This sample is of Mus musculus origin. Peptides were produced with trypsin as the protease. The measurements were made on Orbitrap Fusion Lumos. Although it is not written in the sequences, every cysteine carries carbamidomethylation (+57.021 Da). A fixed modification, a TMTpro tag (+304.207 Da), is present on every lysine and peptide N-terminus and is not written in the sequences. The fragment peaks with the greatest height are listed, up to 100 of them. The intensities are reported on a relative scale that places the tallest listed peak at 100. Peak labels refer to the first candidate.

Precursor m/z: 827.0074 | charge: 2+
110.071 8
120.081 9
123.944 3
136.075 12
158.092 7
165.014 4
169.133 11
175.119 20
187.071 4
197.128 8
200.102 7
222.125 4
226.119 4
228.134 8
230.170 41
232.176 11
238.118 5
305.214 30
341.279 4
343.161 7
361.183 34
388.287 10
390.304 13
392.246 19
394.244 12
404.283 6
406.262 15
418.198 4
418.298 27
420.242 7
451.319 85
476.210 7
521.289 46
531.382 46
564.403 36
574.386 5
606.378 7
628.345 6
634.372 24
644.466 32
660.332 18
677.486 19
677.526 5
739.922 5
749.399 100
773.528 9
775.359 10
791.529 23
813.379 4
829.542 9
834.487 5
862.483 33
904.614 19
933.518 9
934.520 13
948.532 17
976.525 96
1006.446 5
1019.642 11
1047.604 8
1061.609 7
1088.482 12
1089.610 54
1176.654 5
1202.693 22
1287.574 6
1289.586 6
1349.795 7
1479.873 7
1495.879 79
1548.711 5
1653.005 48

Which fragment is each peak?
451.319 y1 +K, 564.403 y2 +I, 677.486 y3 +L, 791.529 y4 +N, 904.614 y5 +L, 1019.642 y6 +D, 392.246 b1 +S, 521.289 b2 +E, 634.372 b3 +I, 749.399 b4 +D, 862.483 b5 +L, 976.525 b6 +N, 1089.610 b7 +L, 1202.693 b8 +I, 606.378 a3, 834.487 a5, 948.532 a6, 1061.609 a7, 1653.005 parent, 228.134 int(LN), 343.161 int(DLN), 305.214 whole tag

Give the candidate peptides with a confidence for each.
SEIDLNLIK
Probability: 99%